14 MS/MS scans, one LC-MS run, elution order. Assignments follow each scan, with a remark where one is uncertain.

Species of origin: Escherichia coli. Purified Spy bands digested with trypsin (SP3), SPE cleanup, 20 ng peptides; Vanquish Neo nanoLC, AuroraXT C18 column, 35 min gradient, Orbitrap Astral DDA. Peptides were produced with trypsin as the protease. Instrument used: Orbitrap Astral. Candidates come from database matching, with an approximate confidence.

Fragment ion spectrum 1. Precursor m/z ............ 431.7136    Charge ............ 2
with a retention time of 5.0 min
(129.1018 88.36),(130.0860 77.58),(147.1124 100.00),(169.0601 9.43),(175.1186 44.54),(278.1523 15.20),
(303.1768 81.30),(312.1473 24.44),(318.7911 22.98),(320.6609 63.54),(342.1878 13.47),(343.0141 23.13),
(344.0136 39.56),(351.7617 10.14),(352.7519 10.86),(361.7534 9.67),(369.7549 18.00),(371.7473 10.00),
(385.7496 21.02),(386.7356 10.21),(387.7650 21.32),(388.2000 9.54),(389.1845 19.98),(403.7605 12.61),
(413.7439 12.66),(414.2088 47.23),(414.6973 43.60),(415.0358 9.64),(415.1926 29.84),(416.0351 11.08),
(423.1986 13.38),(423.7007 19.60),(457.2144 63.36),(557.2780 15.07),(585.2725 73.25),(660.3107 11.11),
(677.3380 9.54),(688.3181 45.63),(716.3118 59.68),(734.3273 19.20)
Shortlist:
* GQRDQMK 99%
Elemental formula: C33H59N13O12S
Precursor error: -0.0 ppm
Matched intensity: 50%
Observed mass: 861.413 Da
Order not fixed by the main ion series: G1-Q2
Annotation: [(147.1124, "y1"), (278.1523, "y2"), (677.3380, "y5"), (342.1878, "b3"), (457.2144, "b4"), (585.2725, "b5"), (716.3118, "b6"), (129.1018, "y1-H2O"), (130.0860, "y1-NH3"), (388.2000, "y3-H2O"), (389.1845, "y3-NH3"), (660.3107, "y5-NH3"), (169.0601, "b2-NH3"), (557.2780, "a5"), (688.3181, "a6"), (423.1986, "prec-NH3(2+)")]

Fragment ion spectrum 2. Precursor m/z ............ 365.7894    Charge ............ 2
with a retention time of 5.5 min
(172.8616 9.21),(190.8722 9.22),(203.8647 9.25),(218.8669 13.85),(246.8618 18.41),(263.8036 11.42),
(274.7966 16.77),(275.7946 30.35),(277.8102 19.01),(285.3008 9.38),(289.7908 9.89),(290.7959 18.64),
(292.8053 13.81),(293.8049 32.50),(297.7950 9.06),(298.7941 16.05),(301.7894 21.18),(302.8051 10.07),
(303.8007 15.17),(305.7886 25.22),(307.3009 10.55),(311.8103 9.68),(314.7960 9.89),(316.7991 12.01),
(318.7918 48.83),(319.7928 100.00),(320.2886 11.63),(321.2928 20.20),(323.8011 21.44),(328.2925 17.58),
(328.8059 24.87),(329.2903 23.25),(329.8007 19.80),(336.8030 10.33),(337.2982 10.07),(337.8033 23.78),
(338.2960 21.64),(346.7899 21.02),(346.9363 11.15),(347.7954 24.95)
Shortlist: no peptide assigned
Observed mass: 729.564 Da

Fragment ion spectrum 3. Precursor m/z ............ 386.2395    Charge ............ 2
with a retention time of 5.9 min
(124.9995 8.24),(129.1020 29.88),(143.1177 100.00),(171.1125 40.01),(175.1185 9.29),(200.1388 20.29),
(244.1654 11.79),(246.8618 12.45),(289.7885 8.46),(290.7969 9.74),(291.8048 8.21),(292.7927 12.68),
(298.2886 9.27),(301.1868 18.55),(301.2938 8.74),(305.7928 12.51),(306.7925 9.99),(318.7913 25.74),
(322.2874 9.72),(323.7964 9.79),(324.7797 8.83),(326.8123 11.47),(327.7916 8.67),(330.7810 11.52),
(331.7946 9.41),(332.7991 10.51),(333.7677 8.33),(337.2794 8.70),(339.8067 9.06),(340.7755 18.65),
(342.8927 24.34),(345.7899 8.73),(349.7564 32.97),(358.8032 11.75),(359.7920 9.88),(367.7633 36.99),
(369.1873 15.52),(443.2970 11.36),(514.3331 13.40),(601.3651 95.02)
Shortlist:
* AVSAAKPK 98%
Elemental formula: C34H62N10O10
Precursor error: -0.8 ppm
Matched intensity: 43%
Observed mass: 770.464 Da
Order not fixed by the main ion series: A1-V2, A5-K6, P7-K8
Annotation: [(244.1654, "y2"), (443.2970, "y4"), (514.3331, "y5"), (601.3651, "y6"), (301.1868, "y6(2+)"), (171.1125, "b2"), (129.1020, "y1-H2O"), (143.1177, "a2")]

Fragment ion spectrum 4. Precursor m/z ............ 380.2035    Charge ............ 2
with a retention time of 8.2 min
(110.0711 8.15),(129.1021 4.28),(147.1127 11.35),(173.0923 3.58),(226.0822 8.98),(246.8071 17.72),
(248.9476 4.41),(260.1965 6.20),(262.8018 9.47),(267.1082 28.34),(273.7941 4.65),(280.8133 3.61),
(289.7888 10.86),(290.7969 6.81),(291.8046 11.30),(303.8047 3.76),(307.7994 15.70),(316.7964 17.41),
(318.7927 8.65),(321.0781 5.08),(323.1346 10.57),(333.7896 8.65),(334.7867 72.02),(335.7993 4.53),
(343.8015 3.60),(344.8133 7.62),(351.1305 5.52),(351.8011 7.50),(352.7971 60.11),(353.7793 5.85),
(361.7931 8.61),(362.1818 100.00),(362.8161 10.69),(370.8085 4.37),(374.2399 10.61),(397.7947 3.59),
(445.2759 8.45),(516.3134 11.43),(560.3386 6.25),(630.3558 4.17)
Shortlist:
* ENAANIK 90%
Elemental formula: C31H54N10O12
Precursor error: +0.2 ppm
Matched intensity: 12%
Observed mass: 758.392 Da
Order not fixed by the main ion series: none
Annotation: [(147.1127, "y1"), (260.1965, "y2"), (374.2399, "y3"), (445.2759, "y4"), (516.3134, "y5"), (630.3558, "y6"), (129.1021, "y1-H2O"), (226.0822, "b2-H2O")]

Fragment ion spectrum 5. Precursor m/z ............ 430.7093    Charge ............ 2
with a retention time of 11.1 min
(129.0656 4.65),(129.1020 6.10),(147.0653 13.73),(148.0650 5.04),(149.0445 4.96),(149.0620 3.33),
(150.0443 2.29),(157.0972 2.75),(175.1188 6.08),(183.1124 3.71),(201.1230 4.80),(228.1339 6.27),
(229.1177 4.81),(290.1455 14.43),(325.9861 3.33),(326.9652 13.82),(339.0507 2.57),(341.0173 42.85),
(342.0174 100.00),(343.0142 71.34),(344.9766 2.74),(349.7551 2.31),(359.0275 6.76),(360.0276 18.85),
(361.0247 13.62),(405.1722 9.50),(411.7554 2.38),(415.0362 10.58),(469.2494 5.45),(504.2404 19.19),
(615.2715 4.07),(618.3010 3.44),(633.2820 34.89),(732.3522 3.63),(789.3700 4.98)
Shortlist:
* AGVEVDDR 99%
Elemental formula: C34H57N11O15
Precursor error: +0.6 ppm
Matched intensity: 23%
Observed mass: 859.404 Da
Order not fixed by the main ion series: none
Annotation: [(175.1188, "y1"), (290.1455, "y2"), (405.1722, "y3"), (504.2404, "y4"), (633.2820, "y5"), (732.3522, "y6"), (789.3700, "y7"), (129.0656, "b2"), (228.1339, "b3"), (615.2715, "y5-H2O")]

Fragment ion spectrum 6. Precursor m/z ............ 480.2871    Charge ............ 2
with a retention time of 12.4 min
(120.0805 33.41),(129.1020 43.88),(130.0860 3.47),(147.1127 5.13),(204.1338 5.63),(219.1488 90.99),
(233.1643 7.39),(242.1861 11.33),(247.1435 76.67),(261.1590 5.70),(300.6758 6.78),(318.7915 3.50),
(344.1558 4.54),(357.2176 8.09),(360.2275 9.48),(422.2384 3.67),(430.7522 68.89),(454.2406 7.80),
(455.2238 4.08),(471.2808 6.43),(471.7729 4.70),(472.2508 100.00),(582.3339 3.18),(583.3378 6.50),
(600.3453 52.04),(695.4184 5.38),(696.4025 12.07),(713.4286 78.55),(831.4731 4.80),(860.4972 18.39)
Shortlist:
* VFIKPGNGK 99%
Elemental formula: C45H74N12O11
Precursor error: -0.4 ppm
Matched intensity: 95%
Observed mass: 958.560 Da
Order not fixed by the main ion series: P5-N7
Annotation: [(147.1127, "y1"), (204.1338, "y2"), (472.2508, "y5"), (600.3453, "y6"), (300.6758, "y6(2+)"), (713.4286, "y7"), (357.2176, "y7(2+)"), (860.4972, "y8"), (430.7522, "y8(2+)"), (247.1435, "b2"), (360.2275, "b3"), (129.1020, "y1-H2O"), (130.0860, "y1-NH3"), (455.2238, "y5-NH3"), (696.4025, "y7-NH3"), (422.2384, "y8-NH3(2+)"), (219.1488, "a2"), (471.2808, "prec-H2O(2+)"), (471.7729, "prec-NH3(2+)"), (233.1643, "int FI-CO"), (242.1861, "int IK"), (261.1590, "int FI"), (120.0805, "immonium F")]

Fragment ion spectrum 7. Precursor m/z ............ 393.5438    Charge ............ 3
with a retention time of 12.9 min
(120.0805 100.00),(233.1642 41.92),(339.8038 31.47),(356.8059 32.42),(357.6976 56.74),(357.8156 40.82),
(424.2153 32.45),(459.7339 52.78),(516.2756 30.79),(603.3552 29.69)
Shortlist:
* FIADEKNVSR 90%
Elemental formula: C51H83N15O17
Precursor error: +0.4 ppm
Matched intensity: 77%
Observed mass: 1177.610 Da
Order not fixed by the main ion series: D4-E5, K6-R10
Annotation: [(603.3552, "y5"), (424.2153, "y7(2+)"), (459.7339, "y8(2+)"), (516.2756, "y9(2+)"), (357.6976, "y6-H2O(2+)"), (233.1642, "a2"), (120.0805, "immonium F")]

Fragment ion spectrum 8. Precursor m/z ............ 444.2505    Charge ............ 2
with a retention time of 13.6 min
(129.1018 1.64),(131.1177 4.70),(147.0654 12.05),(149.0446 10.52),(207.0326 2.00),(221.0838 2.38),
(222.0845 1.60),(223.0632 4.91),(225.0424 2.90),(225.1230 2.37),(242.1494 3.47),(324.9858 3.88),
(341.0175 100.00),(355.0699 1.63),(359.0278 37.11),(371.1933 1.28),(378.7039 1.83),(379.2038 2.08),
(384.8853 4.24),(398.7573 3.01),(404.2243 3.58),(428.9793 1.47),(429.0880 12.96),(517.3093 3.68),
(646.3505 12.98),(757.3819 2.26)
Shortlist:
* LQELGATR 90%
Elemental formula: C37H66N12O13
Precursor error: -0.9 ppm
Matched intensity: 13%
Observed mass: 886.486 Da
Order not fixed by the main ion series: L1-Q2, G5-R8
Annotation: [(404.2243, "y4"), (517.3093, "y5"), (646.3505, "y6"), (242.1494, "b2"), (371.1933, "b3"), (757.3819, "y7-NH3"), (378.7039, "y7-H2O(2+)"), (225.1230, "b2-NH3")]

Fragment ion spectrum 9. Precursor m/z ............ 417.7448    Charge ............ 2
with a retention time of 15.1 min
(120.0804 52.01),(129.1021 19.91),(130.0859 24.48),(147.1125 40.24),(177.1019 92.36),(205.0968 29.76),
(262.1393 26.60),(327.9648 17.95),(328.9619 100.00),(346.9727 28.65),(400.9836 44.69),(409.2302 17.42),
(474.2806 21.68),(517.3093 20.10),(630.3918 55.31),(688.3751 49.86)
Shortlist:
* GFIRVDK 99%
Elemental formula: C38H63N11O10
Precursor error: -1.1 ppm
Matched intensity: 70%
Observed mass: 833.475 Da
Order not fixed by the main ion series: G1-F2
Annotation: [(147.1125, "y1"), (262.1393, "y2"), (517.3093, "y4"), (630.3918, "y5"), (205.0968, "b2"), (474.2806, "b4"), (688.3751, "b6"), (129.1021, "y1-H2O"), (130.0859, "y1-NH3"), (177.1019, "a2"), (409.2302, "prec-NH3(2+)"), (120.0804, "immonium F")]

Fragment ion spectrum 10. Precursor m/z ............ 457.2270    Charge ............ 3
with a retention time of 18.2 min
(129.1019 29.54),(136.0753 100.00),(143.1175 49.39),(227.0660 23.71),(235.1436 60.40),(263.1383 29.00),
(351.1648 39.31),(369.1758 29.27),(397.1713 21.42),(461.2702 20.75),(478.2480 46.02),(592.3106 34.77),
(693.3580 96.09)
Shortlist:
* EDGIYVTMEGKK 90%
Elemental formula: C59H96N14O21S
Precursor error: -0.3 ppm
Matched intensity: 80%
Observed mass: 1368.659 Da
Order not fixed by the main ion series: E1-I4, Y5-V6, E9-K12
Annotation: [(461.2702, "y4"), (592.3106, "y5"), (693.3580, "y6"), (478.2480, "y8(2+)"), (129.1019, "y1-H2O"), (227.0660, "b2-H2O"), (397.1713, "b4-H2O"), (235.1436, "int YV-CO"), (263.1383, "int YV"), (136.0753, "immonium Y")]

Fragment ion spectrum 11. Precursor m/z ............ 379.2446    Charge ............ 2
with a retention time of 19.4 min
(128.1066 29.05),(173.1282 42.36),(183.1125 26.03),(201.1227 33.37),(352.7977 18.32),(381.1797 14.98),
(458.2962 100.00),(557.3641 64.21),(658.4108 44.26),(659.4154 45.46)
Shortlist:
* VTVPTLK 98%
Elemental formula: C35H64N8O10
Precursor error: +0.1 ppm
Matched intensity: 74%
Observed mass: 756.475 Da
Order not fixed by the main ion series: P4-K7
Annotation: [(458.2962, "y4"), (557.3641, "y5"), (658.4108, "y6"), (201.1227, "b2"), (183.1125, "b2-H2O"), (173.1282, "a2")]

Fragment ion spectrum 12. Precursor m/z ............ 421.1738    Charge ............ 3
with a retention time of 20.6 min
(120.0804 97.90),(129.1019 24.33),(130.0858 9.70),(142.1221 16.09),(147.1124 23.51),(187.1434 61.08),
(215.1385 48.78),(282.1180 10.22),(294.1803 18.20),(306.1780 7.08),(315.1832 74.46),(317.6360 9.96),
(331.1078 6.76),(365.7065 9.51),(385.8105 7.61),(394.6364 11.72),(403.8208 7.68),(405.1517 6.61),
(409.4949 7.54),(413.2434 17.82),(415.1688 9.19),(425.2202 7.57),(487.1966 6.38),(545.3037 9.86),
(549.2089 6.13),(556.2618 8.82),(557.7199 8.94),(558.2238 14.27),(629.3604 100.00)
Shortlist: unidentified
Observed mass: 1260.500 Da

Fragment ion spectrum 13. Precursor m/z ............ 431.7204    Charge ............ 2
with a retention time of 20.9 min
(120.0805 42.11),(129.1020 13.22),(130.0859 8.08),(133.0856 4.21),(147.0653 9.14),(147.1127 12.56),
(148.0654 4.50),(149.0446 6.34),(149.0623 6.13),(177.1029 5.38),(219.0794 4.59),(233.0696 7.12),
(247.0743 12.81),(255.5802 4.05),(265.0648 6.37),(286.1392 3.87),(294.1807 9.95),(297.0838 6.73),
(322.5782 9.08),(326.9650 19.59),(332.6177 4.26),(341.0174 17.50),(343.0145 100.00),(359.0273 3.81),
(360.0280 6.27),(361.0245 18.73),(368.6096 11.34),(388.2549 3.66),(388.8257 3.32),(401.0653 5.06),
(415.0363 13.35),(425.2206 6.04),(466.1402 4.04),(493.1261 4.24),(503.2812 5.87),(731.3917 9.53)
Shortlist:
* MDLDGLAK 90%
Elemental formula: C36H63N9O13S
Precursor error: -0.4 ppm
Matched intensity: 17%
Observed mass: 861.426 Da
Order not fixed by the main ion series: G5-A7
Annotation: [(147.1127, "y1"), (388.2549, "y4"), (503.2812, "y5"), (731.3917, "y7"), (247.0743, "b2"), (129.1020, "y1-H2O"), (130.0859, "y1-NH3"), (219.0794, "a2")]

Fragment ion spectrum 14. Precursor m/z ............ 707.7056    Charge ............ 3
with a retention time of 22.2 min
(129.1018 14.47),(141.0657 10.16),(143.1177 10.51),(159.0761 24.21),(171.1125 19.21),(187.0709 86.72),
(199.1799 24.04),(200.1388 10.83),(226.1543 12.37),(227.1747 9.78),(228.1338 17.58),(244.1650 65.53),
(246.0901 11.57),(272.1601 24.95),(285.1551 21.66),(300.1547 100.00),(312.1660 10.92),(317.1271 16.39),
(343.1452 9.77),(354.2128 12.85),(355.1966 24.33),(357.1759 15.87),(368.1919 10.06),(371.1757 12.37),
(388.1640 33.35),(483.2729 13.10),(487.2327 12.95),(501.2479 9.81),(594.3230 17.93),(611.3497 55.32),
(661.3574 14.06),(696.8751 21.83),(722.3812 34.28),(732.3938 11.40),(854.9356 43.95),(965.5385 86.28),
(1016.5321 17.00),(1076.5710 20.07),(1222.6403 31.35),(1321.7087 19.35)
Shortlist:
* GEILGGMAAVEQPEKPAAQPK 99%
Elemental formula: C92H153N25O30S
Precursor error: +0.7 ppm
Matched intensity: 82%
Observed mass: 2120.095 Da
Order not fixed by the main ion series: G1-E2, G5-M7, E11-Q12, P13-K15, P16-Q19, P20-K21
Annotation: [(244.1650, "y2"), (611.3497, "y6"), (965.5385, "y9"), (483.2729, "y9(2+)"), (1222.6403, "y11"), (1321.7087, "y12"), (661.3574, "y12(2+)"), (696.8751, "y13(2+)"), (732.3938, "y14(2+)"), (854.9356, "y17(2+)"), (187.0709, "b2"), (300.1547, "b3"), (129.1018, "y1-H2O"), (226.1543, "y2-H2O"), (354.2128, "y3-H2O"), (355.1966, "y3-NH3"), (594.3230, "y6-NH3"), (1076.5710, "y10-NH3"), (159.0761, "a2"), (272.1601, "a3"), (143.1177, "int LG-CO"), (171.1125, "int LG"), (199.1799, "int IL-CO"), (227.1747, "int IL"), (228.1338, "int LGG"), (246.0901, "int GGM"), (317.1271, "int GGMA"), (357.1759, "int VEQ"), (368.1919, "int PAAQ")]